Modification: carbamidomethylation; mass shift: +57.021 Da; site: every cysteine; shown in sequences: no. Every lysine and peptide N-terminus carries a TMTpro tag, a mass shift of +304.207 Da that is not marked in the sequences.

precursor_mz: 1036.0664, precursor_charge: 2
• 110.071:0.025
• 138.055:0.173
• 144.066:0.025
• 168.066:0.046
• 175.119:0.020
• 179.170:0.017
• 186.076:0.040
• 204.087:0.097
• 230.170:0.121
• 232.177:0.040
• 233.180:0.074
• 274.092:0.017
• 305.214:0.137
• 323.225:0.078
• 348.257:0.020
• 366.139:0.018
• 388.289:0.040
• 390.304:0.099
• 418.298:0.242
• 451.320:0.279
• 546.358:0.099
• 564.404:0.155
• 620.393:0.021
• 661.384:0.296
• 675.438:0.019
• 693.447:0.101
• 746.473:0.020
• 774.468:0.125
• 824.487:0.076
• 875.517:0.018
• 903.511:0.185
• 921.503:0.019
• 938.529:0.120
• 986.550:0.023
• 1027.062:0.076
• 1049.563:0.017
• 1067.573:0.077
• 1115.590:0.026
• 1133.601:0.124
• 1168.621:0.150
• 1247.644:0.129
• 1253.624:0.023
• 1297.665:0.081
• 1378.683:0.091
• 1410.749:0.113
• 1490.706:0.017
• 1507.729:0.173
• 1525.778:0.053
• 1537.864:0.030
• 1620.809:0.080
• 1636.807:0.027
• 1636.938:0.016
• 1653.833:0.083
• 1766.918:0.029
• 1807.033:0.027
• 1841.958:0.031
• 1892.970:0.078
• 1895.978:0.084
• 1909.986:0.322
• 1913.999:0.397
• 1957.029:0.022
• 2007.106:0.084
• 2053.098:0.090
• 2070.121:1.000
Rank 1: IQDLETENMELK
Confidence: confident, 99%
Chemical formula: C77[13C]14H153N17[15N]4O30S; Monoisotopic mass: 2070.1164 Da; Explained intensity: 52%; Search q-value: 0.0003; Species: Rattus norvegicus; Precursor neutral mass: 2070.118 Da; Residues the ladder does not order: none
Peak assignments: b3+ (661.384), y1+ (451.320), b1+ (418.298), b5+ (903.511), b10+ (1507.729), y2+ (564.404), y7+ (1168.621), whole tag (305.214), b8+ (1247.644), b4+ (774.468), b7+ (1133.601), y5+ (938.529), y9+ (1410.749), y3+ (693.447), b2+ (546.358), a1+ (390.304), b9+ (1378.683), y11+ (1653.833), y8+ (1297.665), b11+ (1620.809), y6+ (1067.573), y4+ (824.487), p-H2O++ (1027.062), y10+ (1525.778), y11-NH3+ (1636.807), b7-H2O+ (1115.590), b6-H2O+ (986.550), a4+ (746.473), y5-NH3+ (921.503), y3-H2O+ (675.438), a5+ (875.517), y6-H2O+ (1049.563), b10-NH3+ (1490.706)

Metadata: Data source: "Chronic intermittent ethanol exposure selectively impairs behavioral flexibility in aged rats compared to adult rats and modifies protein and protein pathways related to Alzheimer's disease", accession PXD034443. The origin of the sample is Rattus norvegicus. Experimental condition: material: hippocampus; time: aged (70 weeks old at start); tmt mix: ethanol gavage and water gavage rats; fraction: 18. Enzyme: trypsin. Instrument used: Q Exactive HF.